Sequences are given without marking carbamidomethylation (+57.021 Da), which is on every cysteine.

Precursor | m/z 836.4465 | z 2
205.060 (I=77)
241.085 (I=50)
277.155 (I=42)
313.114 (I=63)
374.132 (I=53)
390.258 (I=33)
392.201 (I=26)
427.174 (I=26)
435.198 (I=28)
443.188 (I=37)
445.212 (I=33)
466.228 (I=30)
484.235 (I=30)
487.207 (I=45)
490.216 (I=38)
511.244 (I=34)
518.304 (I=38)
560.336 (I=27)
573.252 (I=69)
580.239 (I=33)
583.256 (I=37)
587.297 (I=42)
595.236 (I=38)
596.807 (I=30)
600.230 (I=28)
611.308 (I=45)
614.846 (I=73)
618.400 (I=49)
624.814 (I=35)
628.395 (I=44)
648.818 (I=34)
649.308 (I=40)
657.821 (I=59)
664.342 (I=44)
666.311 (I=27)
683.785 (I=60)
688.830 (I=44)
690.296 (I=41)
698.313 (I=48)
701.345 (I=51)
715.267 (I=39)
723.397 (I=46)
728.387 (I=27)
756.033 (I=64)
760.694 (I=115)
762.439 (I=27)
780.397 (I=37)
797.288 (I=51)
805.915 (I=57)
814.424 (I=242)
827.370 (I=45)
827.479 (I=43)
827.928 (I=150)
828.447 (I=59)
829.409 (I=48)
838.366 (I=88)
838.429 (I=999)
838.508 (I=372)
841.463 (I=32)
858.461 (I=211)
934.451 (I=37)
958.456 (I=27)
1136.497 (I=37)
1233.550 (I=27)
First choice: INSEEKIPSNNSVIK
P(correct): 0.90
Molecular formula: C71H122N20O26; Calculated monoisotopic mass: 1670.8839 Da; Intensity explained: 19%; Cleavages seen: 5 of 14; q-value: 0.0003; Observed mass: 1670.878 Da; Order taken from the database: I1-E4, P8-N10, N11-K15
Fragment matches:
427.174  b4-NH3
560.336  y5
573.252  b5
614.846  y11^2
701.345  b6
814.424  b7
827.928  precursor-NH3^2
858.461  y8

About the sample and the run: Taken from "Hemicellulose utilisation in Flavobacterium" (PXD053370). Sample organism: Flavobacterium sp. F52. The sample: strain: DSM2064 (UW101); material: whole cells; medium: minimal A medium with xyloglucan. Proteins were subjected to digestion with trypsin. Instrument | Orbitrap Fusion.